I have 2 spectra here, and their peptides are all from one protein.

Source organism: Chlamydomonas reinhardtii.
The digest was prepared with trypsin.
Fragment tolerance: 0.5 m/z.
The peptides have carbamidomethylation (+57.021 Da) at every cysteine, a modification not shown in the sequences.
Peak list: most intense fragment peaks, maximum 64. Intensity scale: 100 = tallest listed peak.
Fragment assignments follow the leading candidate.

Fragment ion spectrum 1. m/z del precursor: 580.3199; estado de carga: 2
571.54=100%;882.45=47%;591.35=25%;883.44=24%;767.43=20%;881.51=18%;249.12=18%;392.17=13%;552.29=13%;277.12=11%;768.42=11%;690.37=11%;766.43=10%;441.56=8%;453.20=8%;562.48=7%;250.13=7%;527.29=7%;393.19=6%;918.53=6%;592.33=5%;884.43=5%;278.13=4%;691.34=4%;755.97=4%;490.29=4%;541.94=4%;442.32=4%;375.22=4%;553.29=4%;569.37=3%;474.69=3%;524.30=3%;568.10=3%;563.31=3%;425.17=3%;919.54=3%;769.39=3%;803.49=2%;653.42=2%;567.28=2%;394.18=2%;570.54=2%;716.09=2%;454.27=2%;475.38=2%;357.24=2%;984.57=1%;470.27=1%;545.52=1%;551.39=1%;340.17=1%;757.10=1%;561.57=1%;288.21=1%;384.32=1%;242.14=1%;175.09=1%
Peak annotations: 375.22 is y3, 490.29 is y4, 591.35 is y5, 690.37 is y6, 803.49 is y7, 918.53 is y8, 569.37 is b5, 453.20 is b4-NH3, 552.29 is b5-NH3, 653.42 is b6-NH3, 767.43 is b7-H2O, 571.54 is prec-H2O++, 454.27 is b4-NH3 iso1, 553.29 is b5-NH3 iso1, 592.33 is y5 iso1, 691.34 is y6 iso1, 919.54 is y8 iso1
Putative peptide: QLDLVTDSLR (almost certain)

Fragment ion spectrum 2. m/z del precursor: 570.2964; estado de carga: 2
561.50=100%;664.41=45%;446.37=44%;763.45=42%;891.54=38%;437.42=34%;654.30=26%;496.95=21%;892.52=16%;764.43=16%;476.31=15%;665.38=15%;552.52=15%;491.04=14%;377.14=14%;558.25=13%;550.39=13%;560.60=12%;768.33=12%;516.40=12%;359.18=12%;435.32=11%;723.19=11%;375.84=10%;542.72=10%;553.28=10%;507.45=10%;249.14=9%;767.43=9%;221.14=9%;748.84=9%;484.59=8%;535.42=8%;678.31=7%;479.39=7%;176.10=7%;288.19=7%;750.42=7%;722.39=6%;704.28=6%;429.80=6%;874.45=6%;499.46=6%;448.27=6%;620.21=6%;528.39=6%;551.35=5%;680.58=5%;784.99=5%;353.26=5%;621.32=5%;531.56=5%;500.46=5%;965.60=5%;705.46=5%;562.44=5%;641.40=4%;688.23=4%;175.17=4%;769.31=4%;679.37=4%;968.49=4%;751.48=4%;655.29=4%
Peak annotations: 175.17 is y1, 288.19 is y2, 435.32 is y3, 550.39 is y4, 664.41 is y5, 763.45 is y6, 891.54 is y7, 446.37 is y7++, 496.95 is y8++, 249.14 is b2, 377.14 is b3, 476.31 is b4, 965.60 is b8, 874.45 is y7-NH3, 437.42 is y7-H2O++, 359.18 is b3-H2O, 221.14 is a2, 448.27 is a4, 561.50 is prec-H2O++, 551.35 is y4 iso1, 665.38 is y5 iso1, 764.43 is y6 iso1, 892.52 is y7 iso1
Putative peptide: FTQVNDFLR (almost certain)

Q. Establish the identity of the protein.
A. Methyltransferase domain-containing protein (CHLRE_02g102100v5, A0A2K3E2E6).

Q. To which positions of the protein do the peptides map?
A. FTQVNDFLR (270-278), QLDLVTDSLR (480-489).

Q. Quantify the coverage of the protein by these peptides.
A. Residue count: 19 covered of 615 total (3%).